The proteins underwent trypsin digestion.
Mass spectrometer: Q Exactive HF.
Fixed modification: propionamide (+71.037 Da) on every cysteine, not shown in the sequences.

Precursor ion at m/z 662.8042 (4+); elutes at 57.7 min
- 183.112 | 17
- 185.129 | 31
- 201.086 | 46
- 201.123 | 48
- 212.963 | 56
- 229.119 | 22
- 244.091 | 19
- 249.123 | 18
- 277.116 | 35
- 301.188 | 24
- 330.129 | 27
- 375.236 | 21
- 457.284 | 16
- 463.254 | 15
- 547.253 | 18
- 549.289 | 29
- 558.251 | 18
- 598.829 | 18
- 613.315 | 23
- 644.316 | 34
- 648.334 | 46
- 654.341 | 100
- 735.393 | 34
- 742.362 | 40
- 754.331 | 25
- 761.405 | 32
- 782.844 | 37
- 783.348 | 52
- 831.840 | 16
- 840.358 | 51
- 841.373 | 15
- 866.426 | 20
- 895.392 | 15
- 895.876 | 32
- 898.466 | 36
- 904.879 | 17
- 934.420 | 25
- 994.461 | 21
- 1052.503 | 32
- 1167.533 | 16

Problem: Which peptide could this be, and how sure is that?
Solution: {"ALAEEVEVQDGPNEDGEMFMRPGK": 0.99}

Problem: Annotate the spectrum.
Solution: b2+ (185.129); y3+ (301.188); internal AEE (330.129); y4+ (457.284); b6+ (613.315); y6+ (735.393); b7+ (742.362); y13++ (754.331); y14++ (782.844); y14++ iso1 (783.348); y15-NH3++ (831.840); y15++ (840.358); y7+ (866.426); y16-H2O++ (895.392); y16-NH3++ (895.876); y9+ (1052.503); y10+ (1167.533)

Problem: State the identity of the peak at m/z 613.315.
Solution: The peak at m/z 613.315 belongs to b6+, i.e. the first 6 residues (ALAEEV), charge 1+.

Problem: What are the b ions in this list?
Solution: b2, b6 and b7.